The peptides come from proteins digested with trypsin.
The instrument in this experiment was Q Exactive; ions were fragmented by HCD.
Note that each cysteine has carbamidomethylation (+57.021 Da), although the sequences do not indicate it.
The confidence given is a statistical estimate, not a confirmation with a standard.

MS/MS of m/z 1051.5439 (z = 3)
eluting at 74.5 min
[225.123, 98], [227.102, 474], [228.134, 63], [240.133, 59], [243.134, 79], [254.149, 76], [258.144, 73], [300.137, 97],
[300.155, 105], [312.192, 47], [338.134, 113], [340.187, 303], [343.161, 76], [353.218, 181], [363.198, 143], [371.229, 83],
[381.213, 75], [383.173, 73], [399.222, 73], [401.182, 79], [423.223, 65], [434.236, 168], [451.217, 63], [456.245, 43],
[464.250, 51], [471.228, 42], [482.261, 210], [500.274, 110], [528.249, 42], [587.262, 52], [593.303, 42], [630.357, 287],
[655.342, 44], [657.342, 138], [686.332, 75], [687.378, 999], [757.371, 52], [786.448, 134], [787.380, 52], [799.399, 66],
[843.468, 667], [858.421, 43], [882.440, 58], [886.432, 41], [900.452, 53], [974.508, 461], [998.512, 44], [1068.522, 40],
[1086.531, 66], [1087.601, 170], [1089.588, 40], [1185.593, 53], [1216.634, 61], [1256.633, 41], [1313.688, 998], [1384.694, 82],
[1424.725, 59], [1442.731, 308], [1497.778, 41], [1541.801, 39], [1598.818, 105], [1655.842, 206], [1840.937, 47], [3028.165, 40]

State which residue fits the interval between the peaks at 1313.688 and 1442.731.
The match is glutamate (E): gap 129.043, residue mass 129.043.

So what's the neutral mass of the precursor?
3151.610 Da; that is (m/z − 1.00728) times 3.

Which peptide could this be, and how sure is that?
ELGVTPMATWVAGALGGVEPEIMGVGPVASTR
Estimated confidence: secure, 99%

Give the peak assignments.
- 225.123: b2-18
- 227.102: internal EP
- 228.134: internal VAG
- 240.133: internal GVT-18
- 243.134: b2
- 254.149: internal VGP
- 258.144: internal GVT
- 300.137: internal PMA
- 300.155: b3
- 340.187: internal PEI
- 343.161: internal GGVE
- 353.218: internal VGPV
- 363.198: y3
- 371.229: a4
- 381.213: b4-18
- 399.222: b4
- 401.182: internal TPMA
- 434.236: y4
- 456.245: internal PVAST
- 471.228: internal PEIM
- 482.261: b5-18
- 500.274: b5
- 528.249: internal PEIMG
- 587.262: internal PMATW
- 630.357: y6
- 657.342: y13^2
- 686.332: internal PMATWV
- 687.378: y7
- 786.448: y8
- 799.399: b8
- 843.468: y9
- 882.440: b9-18
- 900.452: b9
- 974.508: y10
- 1068.522: b10-18
- 1086.531: b10
- 1087.601: y11
- 1185.593: b11
- 1216.634: y12
- 1256.633: b12
- 1313.688: y13
- 1384.694: b14
- 1424.725: y14-18
- 1442.731: y14
- 1497.778: b15
- 1541.801: y15
- 1598.818: y16
- 1655.842: y17

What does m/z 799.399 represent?
The annotation at m/z 799.399 is b8, which stands for the first 8 residues (ELGVTPMA), charge 1+.

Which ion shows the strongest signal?
m/z 687.378: y7, the last 7 residues (GPVASTR), charge 1+.